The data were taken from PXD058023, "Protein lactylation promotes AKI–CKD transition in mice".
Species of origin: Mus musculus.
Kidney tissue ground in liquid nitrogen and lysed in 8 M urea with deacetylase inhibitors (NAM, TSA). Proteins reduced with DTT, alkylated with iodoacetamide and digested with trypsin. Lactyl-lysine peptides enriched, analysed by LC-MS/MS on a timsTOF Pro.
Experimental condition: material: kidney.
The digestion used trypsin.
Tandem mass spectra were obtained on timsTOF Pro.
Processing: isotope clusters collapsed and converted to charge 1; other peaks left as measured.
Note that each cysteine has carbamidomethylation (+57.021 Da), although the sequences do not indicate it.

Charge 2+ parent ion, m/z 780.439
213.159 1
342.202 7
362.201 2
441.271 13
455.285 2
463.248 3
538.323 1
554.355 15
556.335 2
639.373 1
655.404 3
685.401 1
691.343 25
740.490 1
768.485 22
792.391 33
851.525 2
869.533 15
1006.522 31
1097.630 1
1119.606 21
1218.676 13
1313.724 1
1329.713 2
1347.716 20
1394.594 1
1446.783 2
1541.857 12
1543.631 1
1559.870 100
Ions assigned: 362.201 -> y3 +SQK, 463.248 -> y4 +T, 691.343 -> y6 +PM, 792.391 -> y7 +T, 1006.522 -> y8 +K[+86.0368], 1119.606 -> y9 +I, 1218.676 -> y10 +V, 1347.716 -> y11 +E, 1446.783 -> y12 +V, 213.159 -> b2 +LV, 342.202 -> b3 +E, 441.271 -> b4 +V, 554.355 -> b5 +I, 768.485 -> b6 +K[+86.0368], 869.533 -> b7 +T, 1097.630 -> b9 +PM, 1329.713 -> y11-H2O, 851.525 -> b7-H2O, 740.490 -> a6, 1559.870 -> precursor, 556.335 -> EVIK[+86.0368] internal
Best candidate: LVEVIK[+86.0368]TPMTSQK
Certainty: 90%
Modified residues: hydroxyisobutyrylation on K6
Calculated mass: 1558.8640 Da
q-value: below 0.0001
Protein match: Hydroxyacyl-coenzyme A dehydrogenase, mitochondrial (Hadh, Q61425)
Position in protein: 180-192
Precursor neutral mass: 1558.863 Da
Residues the ladder does not order: P8-M9, S11-K13